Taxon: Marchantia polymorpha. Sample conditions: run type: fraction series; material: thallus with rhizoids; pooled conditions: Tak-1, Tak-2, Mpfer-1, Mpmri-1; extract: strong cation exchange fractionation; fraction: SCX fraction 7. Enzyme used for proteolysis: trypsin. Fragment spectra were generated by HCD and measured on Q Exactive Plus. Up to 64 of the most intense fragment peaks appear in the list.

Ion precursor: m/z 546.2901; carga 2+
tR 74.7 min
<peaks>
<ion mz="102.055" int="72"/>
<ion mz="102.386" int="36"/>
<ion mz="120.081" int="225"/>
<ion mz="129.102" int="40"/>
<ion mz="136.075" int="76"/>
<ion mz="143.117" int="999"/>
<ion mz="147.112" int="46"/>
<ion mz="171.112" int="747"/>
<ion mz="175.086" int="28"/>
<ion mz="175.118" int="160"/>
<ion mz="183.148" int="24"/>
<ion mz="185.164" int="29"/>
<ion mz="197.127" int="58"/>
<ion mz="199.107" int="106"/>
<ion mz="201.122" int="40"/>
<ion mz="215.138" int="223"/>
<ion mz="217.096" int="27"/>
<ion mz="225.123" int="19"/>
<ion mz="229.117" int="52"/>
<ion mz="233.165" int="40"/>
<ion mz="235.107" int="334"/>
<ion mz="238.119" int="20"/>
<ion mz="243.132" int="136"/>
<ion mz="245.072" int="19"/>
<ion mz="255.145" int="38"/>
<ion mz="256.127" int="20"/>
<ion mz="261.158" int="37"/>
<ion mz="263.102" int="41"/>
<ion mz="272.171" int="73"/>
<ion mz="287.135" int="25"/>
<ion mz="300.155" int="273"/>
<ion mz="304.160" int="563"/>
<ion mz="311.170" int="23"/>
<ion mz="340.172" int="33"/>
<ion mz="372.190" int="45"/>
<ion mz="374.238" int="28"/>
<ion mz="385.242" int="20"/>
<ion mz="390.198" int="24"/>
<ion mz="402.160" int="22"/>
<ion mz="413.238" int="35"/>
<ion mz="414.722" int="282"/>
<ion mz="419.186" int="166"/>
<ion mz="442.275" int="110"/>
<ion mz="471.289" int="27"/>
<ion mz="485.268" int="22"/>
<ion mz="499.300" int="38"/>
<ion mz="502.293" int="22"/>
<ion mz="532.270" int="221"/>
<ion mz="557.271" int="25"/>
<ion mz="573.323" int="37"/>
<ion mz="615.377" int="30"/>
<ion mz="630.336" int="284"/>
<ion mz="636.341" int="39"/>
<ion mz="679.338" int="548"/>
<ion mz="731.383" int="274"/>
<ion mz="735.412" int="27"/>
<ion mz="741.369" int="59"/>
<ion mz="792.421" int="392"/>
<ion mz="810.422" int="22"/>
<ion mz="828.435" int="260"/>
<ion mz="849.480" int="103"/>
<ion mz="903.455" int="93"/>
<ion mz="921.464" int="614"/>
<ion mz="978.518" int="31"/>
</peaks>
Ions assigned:
  175.118 y1
  304.160 y2
  419.186 y3
  532.270 y4
  679.338 y5
  340.172 y5(2+)
  792.421 y6
  921.464 y7
  171.112 b2
  300.155 b3
  413.238 b4
  287.135 y2-NH3
  402.160 y3-NH3
  903.455 y7-H2O
  143.117 a2
  385.242 a4
  201.122 int(VE-CO)
  215.138 int(EL-CO)
  225.123 int(EL-H2O)
  229.117 int(VE)
  233.165 int(LF-CO)
  243.132 int(EL)
  261.158 int(LF)
  372.190 int(ELF-H2O)
  390.198 int(ELF)
  102.055 imm. E
  120.081 imm. F
Likeliest peptide: AVELFLDER (99%)
Modifications: none; Mass error: -0.2 ppm; Backbone bonds with an ion: 7 of 8; Order not fixed by the main ion series: A1-V2